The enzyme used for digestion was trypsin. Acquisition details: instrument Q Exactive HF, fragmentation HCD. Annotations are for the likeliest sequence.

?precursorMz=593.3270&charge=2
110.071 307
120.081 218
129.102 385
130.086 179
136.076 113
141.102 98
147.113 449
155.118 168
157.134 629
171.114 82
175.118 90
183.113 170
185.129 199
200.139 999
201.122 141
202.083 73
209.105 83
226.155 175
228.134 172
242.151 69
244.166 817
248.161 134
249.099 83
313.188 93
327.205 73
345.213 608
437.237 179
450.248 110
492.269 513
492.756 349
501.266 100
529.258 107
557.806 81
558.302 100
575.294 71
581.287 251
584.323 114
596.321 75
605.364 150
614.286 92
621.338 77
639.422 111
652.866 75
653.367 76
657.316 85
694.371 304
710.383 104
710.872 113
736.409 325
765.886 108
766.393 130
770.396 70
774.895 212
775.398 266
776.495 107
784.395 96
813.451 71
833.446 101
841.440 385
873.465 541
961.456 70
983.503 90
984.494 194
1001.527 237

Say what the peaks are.
147.113 = y1 +K | 248.161 = y2 +T | 345.213 = y3 +P | 605.364 = y5 +LF | 736.409 = y6 +M | 873.465 = y7 +H | 437.237 = y7^2 | 1001.527 = y8 +Q | 501.266 = y8^2 | 557.806 = y9^2 +I | 185.129 = b2 +AI | 313.188 = b3 +Q | 450.248 = b4 +H | 581.287 = b5 +M | 694.371 = b6 +L | 841.440 = b7 +F | 129.102 = y1-18 | 130.086 = y1-17 | 327.205 = y3-18 | 984.494 = y8-17 | 492.756 = y8-17^2 | 157.134 = a2 | 584.323 = p-18^2 | 242.151 = internal IQ | 529.258 = internal HMLF | 110.071 = H immonium | 120.081 = F immonium

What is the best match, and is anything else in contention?
AIQHMLFPTK
Match confidence: 99%

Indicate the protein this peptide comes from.
Guanine nucleotide-binding protein G(i) subunit alpha-2 (SMAX5B_002208, A0A2U9BFU0), residues 400 to 409; number of other genes with the same peptide: 2.

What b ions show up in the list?
b2, b3, b4, b5, b6 and b7.

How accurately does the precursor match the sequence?
m/z (calc) = 593.3261; error = +1.6 ppm.

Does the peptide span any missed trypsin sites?
It has none.